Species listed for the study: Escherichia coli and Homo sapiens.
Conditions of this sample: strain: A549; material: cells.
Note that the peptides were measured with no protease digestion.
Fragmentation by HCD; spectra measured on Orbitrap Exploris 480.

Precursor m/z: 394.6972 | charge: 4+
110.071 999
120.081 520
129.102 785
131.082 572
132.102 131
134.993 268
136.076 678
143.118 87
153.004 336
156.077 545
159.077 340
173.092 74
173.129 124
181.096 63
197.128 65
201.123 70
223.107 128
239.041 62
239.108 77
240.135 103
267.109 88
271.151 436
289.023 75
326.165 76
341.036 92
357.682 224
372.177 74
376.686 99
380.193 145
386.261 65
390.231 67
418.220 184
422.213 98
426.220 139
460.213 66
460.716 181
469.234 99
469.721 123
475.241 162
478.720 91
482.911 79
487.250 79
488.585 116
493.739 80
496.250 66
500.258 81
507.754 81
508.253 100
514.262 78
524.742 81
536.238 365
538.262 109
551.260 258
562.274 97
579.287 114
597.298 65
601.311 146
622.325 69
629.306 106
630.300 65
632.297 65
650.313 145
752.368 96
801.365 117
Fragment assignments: 156.077 -> y1; 514.262 -> y4; 326.165 -> y5²⁺; 752.368 -> y6; 376.686 -> y6²⁺; 426.220 -> y7²⁺; 507.754 -> y8²⁺; 271.151 -> b2; 418.220 -> b3; 475.241 -> b4; 562.274 -> b5; 496.250 -> y4-H2O; 173.129 -> int(VT-CO); 201.123 -> int(VT); 267.109 -> int(HE); 110.071 -> Imm-H; 120.081 -> Imm-F; 136.076 -> Imm-Y; 508.253 -> y8²⁺ isotope
Proposed peptide: RNFGSYVTHETKH
Assignment confidence: secure, 99%
Calculated monoisotopic mass: 1574.7590 Da; Precursor error: +0.4 ppm; Explained intensity: 41%; Cleavages seen: 9 of 12; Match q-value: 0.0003; Precursor neutral mass: 1574.760 Da; Order not fixed by the main ion series: R1-N2, E10-K12